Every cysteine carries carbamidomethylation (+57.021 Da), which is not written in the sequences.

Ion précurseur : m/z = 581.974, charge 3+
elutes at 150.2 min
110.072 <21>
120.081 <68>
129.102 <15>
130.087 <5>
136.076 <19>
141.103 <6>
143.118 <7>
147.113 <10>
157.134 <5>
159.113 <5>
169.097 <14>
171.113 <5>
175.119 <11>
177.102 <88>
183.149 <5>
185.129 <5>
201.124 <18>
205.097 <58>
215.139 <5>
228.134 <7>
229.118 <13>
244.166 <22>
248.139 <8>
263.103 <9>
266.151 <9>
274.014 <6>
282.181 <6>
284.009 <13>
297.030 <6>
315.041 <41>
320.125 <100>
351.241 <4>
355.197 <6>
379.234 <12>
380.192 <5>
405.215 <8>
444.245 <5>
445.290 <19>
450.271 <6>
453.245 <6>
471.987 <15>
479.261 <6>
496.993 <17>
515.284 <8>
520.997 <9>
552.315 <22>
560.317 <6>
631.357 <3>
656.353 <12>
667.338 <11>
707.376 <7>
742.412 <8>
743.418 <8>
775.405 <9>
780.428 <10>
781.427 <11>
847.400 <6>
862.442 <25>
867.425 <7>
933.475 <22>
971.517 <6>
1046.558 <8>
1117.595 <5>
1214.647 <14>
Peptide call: GFDLPPALASGSADAARK
Match confidence: 0.99
Modified residues: none; Matched intensity: 61%; Cleavages seen: 13 of 17; Protein's organism: Homo sapiens; Order not fixed by the main ion series: G1-F2, G11-S12, A15-R17
Interpreted peaks:
mz,ion
120.081,imm(F)
129.102,y1-H2O
130.087,y1-NH3
141.103,int(PA-CO)
147.113,y1
157.134,int(AL-CO)
169.097,int(PA)
177.102,a2
185.129,int(AL)
201.124,int(DL-CO)
205.097,b2
229.118,int(DL)
263.103,int(FD)
266.151,int(PPA)
282.181,int(PAL)
320.125,b3
379.234,int(LPPA)
445.290,y4
450.271,int(PPALA)
560.317,y5
631.357,y6
656.353,y14++
775.405,y8
862.442,y9
933.475,y10
1046.558,y11
1117.595,y12
1214.647,y13

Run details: In terms of species, the sample is from Homo sapiens. The sample: strain: HEK293T; material: cells; method: Q Exactive, data-dependent MS/MS. Digestion was done with trypsin. Ions fragmented via HCD.